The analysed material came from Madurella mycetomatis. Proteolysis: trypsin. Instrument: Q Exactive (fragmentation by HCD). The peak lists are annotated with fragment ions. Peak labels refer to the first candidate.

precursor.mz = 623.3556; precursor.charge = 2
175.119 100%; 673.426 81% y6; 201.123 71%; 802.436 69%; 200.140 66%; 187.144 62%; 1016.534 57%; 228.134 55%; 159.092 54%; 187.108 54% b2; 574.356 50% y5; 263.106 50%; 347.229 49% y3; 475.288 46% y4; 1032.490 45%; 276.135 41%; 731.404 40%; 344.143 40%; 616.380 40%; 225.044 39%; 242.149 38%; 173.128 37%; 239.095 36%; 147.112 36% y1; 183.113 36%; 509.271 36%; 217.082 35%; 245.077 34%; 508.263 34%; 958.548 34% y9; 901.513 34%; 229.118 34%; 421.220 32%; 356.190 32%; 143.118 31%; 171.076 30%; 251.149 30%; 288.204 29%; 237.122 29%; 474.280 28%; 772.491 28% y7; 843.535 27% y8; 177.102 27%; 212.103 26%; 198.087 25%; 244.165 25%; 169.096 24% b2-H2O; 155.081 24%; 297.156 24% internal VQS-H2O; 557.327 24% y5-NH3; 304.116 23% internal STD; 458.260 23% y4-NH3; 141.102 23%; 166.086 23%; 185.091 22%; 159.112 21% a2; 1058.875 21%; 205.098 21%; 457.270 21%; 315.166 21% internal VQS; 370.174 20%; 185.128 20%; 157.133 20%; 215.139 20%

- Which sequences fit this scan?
  VSTDAVVVQSLK
Confidence: firm

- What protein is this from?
  Putative ATPase YjoB (MMYC01_201563, A0A175VY56), residues 27 to 38.

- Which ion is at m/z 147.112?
  m/z 147.112 represents y1, namely the last residue (K), charge 1+.